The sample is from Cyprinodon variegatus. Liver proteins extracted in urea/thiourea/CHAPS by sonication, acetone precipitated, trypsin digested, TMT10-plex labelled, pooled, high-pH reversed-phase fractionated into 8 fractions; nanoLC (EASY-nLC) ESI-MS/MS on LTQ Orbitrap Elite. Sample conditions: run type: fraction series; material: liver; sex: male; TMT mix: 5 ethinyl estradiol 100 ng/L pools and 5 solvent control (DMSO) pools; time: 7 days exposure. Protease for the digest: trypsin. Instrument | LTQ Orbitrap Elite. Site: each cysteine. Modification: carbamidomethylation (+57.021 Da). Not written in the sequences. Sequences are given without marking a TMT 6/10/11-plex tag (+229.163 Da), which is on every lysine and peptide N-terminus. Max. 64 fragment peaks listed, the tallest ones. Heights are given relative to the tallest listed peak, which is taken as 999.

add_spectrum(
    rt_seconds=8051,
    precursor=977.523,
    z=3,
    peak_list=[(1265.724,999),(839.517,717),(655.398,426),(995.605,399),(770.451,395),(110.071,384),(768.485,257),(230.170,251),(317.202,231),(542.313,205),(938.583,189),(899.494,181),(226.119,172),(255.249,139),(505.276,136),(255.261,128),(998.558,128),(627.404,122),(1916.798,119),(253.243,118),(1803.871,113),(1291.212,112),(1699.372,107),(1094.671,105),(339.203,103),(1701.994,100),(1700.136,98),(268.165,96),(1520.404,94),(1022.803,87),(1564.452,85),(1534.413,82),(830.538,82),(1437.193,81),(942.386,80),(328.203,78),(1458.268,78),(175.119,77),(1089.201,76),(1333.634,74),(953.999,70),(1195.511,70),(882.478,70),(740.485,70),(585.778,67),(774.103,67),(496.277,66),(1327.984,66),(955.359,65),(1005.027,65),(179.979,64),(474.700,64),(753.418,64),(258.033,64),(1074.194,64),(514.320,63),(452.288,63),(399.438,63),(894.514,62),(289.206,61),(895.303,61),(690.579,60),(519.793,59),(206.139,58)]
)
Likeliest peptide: SPQLLAVGVNCCHPAVVEPLLNSAR
Certainty: very strong
Mods: only the fixed ones | Matched intensity: 66% | Bond coverage: 13 of 24 | Protein match: Zgc:172121 (A0A3Q2C8Q2) | Location: 220-244 | Taxon: Cyprinodon variegatus
Annotation: Imm-H (110.071) | y1 (175.119) | PQ internal (226.119) | cleaved tag (230.170) | PAV internal (268.165) | a1 (289.206) | b1 (317.202) | y6-H2O(2+) (328.203) | PQL internal (339.203) | PQLL internal (452.288) | PAVVE internal (496.277) | a3 (514.320) | b3 (542.313) | a4 (627.404) | b4 (655.398) | a5 (740.485) | y7-NH3 (753.418) | b5 (768.485) | y7 (770.451) | b6 (839.517) | y8-NH3 (882.478) | y8 (899.494) | b7 (938.583) | b8 (995.605) | y9 (998.558) | b9 (1094.671) | y12 (1265.724)